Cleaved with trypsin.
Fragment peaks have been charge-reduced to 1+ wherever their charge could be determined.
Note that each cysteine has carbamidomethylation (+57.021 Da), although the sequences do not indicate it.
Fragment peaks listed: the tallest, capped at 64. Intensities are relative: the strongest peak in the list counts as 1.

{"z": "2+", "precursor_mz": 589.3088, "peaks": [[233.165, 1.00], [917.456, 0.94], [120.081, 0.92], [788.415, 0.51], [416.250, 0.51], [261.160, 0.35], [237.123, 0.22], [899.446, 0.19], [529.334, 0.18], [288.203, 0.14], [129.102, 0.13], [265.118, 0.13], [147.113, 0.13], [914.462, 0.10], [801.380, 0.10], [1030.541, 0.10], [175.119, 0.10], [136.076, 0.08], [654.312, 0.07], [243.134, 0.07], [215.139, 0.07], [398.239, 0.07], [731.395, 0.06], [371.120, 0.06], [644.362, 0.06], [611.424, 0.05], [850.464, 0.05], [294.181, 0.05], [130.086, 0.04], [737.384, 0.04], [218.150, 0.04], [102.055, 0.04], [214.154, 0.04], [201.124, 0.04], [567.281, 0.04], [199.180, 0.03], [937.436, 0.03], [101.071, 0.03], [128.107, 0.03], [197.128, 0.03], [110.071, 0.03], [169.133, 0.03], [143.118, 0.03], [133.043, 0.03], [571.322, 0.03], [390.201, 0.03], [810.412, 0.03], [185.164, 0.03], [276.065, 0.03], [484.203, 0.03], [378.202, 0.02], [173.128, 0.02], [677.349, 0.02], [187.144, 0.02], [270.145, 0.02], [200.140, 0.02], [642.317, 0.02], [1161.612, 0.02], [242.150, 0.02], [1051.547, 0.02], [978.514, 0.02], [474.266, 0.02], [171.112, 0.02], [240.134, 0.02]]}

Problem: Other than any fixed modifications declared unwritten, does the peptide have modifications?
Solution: Yes, this peptide carries deamidation on N6.

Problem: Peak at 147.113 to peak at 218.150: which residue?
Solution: Subtraction gives 71.037, which matches the residue mass of alanine (A) (71.037).

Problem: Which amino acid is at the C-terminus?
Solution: The residue is lysine (K).

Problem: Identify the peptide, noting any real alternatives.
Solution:
- FLEGSN(+0.98)LPTAK - 99%

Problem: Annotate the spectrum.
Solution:
233.17 → a2
917.46 → y9
120.08 → Imm-F
788.42 → y8
416.25 → y4
261.16 → b2
899.45 → y9-H2O
529.33 → y5
129.10 → y1-H2O
147.11 → y1
1030.54 → y10
243.13 → int(LE)
215.14 → int(LE-CO)
398.24 → y4-H2O
731.40 → y7
644.36 → y6
130.09 → y1-NH3
218.15 → y2
102.06 → Imm-E
201.12 → y2-NH3
390.20 → b3
270.15 → int(PTA)
200.14 → y2-H2O

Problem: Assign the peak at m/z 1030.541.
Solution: What appears at m/z 1030.541 is y10, namely the last 10 residues (LEGSNLPTAK), charge 1+.

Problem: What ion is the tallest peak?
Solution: What appears at m/z 233.165 is a2, namely the first 2 residues (FL), charge 1+, minus CO.